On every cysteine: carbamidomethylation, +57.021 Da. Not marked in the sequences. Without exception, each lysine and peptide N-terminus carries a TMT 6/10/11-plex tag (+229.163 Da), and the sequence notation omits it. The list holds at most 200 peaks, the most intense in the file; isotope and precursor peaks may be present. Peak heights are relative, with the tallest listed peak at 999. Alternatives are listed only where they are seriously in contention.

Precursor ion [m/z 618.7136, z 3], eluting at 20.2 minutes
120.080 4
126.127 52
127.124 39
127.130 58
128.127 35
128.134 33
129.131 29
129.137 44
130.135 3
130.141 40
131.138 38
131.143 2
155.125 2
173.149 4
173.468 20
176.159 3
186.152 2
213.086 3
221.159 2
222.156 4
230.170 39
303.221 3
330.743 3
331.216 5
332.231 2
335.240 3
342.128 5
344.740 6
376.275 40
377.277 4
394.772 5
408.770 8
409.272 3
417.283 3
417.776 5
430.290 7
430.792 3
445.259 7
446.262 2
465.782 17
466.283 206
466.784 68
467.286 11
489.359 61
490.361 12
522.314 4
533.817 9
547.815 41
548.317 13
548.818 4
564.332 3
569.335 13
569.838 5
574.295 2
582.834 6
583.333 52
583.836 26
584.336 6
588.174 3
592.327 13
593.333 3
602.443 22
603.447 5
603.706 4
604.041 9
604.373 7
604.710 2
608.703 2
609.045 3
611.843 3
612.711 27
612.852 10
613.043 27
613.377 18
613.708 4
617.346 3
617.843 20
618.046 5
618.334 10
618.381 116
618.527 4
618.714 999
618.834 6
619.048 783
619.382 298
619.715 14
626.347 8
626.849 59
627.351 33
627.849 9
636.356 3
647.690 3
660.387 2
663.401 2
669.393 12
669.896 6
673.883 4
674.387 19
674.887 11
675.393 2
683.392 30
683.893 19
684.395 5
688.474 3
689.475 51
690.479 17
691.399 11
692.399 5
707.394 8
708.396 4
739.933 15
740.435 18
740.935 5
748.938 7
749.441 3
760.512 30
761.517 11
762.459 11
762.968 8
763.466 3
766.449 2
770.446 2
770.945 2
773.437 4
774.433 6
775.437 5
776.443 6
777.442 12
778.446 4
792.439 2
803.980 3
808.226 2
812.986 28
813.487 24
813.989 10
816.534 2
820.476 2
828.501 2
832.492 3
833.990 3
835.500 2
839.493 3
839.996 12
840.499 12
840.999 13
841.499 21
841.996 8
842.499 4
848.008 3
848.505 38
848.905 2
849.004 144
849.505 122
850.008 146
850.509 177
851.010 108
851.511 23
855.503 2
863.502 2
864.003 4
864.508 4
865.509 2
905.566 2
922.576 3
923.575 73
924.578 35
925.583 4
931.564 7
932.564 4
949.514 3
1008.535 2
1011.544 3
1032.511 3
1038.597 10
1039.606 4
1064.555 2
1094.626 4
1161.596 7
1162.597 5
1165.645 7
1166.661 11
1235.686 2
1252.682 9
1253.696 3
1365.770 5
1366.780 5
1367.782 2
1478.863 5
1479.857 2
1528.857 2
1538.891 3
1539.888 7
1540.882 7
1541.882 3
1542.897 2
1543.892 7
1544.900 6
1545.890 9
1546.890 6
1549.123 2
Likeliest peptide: TKQDYASILK
Confidence in the match: 99%
Lower-ranked matches: n/a
PTMs: only the fixed ones | Elemental formula: C76[13C]12H147N16[15N]3O23 | Calculated monoisotopic mass: 1853.1231 Da | Mass error: -2.2 ppm | Share of listed intensity explained: 71% | From protein: Elongation factor 1-gamma-like protein (CTHT_0067860, G0SGX0) | Observed mass: 1853.119 Da
Interpreted peaks: 376.275 -> y1; 489.359 -> y2; 602.443 -> y3; 689.475 -> y4; 760.512 -> y5; 923.575 -> y6; 1038.597 -> y7; 1166.661 -> y8; 762.459 -> y9(2+); 331.216 -> b1; 688.474 -> b2; 344.740 -> b2(2+); 816.534 -> b3; 408.770 -> b3(2+); 931.564 -> b4; 466.283 -> b4(2+); 1094.626 -> b5; 547.815 -> b5(2+); 583.333 -> b6(2+); 1252.682 -> b7; 626.849 -> b7(2+); 1365.770 -> b8; 683.392 -> b8(2+); 1478.863 -> b9; 739.933 -> b9(2+); 905.566 -> y6-H2O; 674.387 -> b8-H2O(2+); 303.221 -> a1; 612.711 -> precursor-H2O(3+); 618.714 -> precursor(3+); 230.170 -> tag ion; 126.127 -> tag reporter; 127.124 -> tag reporter; 127.130 -> tag reporter; 128.127 -> tag reporter; 128.134 -> tag reporter; 129.131 -> tag reporter; 129.137 -> tag reporter; 130.135 -> tag reporter; 130.141 -> tag reporter; 131.138 -> tag reporter; 131.143 -> tag reporter; 377.277 -> y1+i; 409.272 -> b3(2+)+i; 466.784 -> b4(2+)+i; 467.286 -> b4(2+)+2i; 490.361 -> y2+i; 548.317 -> b5(2+)+i; 548.818 -> b5(2+)+2i; 583.836 -> b6(2+)+i; 584.336 -> b6(2+)+2i; 603.447 -> y3+i; 613.043 -> precursor-H2O(3+)+i; 613.377 -> precursor-H2O(3+)+2i; 613.708 -> precursor-H2O(3+)+3i; 619.048 -> precursor(3+)+i; 619.382 -> precursor(3+)+2i; 619.715 -> precursor(3+)+3i; 627.351 -> b7(2+)+i; 627.849 -> b7(2+)+2i; 674.887 -> b8-H2O(2+)+i; 675.393 -> b8-H2O(2+)+2i; 683.893 -> b8(2+)+i; 684.395 -> b8(2+)+2i; 690.479 -> y4+i; 740.435 -> b9(2+)+i; 740.935 -> b9(2+)+2i; 761.517 -> y5+i; 762.968 -> y9(2+)+i; 763.466 -> y9(2+)+2i; 924.578 -> y6+i; 925.583 -> y6+2i; 932.564 -> b4+i; 1039.606 -> y7+i; 1253.696 -> b7+i; 1366.780 -> b8+i; 1367.782 -> b8+2i; 1479.857 -> b9+i

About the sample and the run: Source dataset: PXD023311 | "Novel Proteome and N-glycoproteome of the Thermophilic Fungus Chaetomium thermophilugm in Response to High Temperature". Source organism: Thermochaetoides thermophila. Proteolysis: trypsin. Run on Q Exactive Plus, fragmented with HCD.